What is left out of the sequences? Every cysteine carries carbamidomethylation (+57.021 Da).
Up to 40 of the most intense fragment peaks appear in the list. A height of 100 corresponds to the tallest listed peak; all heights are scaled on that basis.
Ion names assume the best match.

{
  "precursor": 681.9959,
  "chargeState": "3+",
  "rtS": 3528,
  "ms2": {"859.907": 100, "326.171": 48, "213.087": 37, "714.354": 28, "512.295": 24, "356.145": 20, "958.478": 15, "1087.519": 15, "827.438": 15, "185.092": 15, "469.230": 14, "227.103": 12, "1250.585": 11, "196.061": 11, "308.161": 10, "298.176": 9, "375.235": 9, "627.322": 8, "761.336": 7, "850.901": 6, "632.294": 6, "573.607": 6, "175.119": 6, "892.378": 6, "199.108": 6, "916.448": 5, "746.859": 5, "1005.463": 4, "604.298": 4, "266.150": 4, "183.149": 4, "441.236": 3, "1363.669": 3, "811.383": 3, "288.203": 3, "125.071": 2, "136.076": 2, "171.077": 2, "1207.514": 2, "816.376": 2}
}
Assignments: 175.119 = y1 +R, 288.203 = y2 +I, 375.235 = y3 +S, 512.295 = y4 +H, 627.322 = y5 +D, 714.354 = y6 +S, 827.438 = y7 +L, 958.478 = y8 +M, 1087.519 = y9 +E, 1250.585 = y10 +Y, 1363.669 = y11 +L, 746.859 = y12++ +E, 811.383 = y13++ +E, 859.907 = y14++ +P, 573.607 = y14+++, 916.448 = y15++ +I, 213.087 = b2 +DP, 326.171 = b3 +I, 850.901 = y14-H2O++, 308.161 = b3-H2O, 185.092 = a2, 298.176 = a3, 199.108 = internal-PE-CO, 227.103 = internal-PE, 356.145 = internal-PEE, 469.230 = internal-IPEE, 632.294 = internal-PEELY, 761.336 = internal-PEELYE, 136.076 = imm Y
Top candidate: DPIPEELYEMLSDHSIR
How sure: secure, 99%
PTMs: none
Elemental formula: C89H138N22O31S
Calculated mass: 2042.9619 Da
Matched intensity: 91%
Bonds covered: 15 of 16
Measured neutral mass: 2042.966 Da
Order not fixed by the main ion series: D1-P2

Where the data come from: Derived from Homo sapiens. The technique used to fragment the peptides was HCD.